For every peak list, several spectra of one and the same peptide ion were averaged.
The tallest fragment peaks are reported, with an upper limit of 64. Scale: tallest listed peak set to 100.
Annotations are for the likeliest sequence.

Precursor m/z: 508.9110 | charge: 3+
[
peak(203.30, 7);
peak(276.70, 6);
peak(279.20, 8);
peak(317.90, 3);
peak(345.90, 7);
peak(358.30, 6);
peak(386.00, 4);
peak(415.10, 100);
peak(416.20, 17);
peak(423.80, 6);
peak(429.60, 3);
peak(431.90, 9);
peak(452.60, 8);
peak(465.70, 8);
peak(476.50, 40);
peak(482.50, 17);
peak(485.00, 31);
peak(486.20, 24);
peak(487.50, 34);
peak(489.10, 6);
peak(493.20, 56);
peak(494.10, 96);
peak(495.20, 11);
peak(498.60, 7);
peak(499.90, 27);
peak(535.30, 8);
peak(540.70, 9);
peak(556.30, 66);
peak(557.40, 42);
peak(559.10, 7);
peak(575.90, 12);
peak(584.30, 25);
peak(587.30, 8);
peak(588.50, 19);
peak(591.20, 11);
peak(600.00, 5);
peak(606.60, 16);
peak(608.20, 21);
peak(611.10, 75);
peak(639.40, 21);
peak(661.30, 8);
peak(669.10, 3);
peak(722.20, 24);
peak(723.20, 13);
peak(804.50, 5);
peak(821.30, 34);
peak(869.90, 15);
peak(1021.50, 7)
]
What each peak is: y4 at 358.30, y5 at 415.10, y6 at 486.20, y7++ at 279.20, b6 at 591.20, b7 at 722.20, b8 at 821.30, b9++ at 485.00, b12++ at 584.30, y5 iso1 at 416.20, b7 iso1 at 723.20
Plausible peptides: {"FGISEGMVM(+15.99)AAGPGGK": "almost certain"}
Mods: oxidation on M9
Monoisotopic mass: 1523.7112 Da
Explained intensity: 30%
Bond coverage: 7 of 15
Organism: Escherichia coli
Order not fixed by the main ion series: F1-G6, P13-K16

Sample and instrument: Organism(s): Escherichia coli. Tandem mass spectra were obtained by CID. Expect fragment mass errors of up to 0.5 m/z.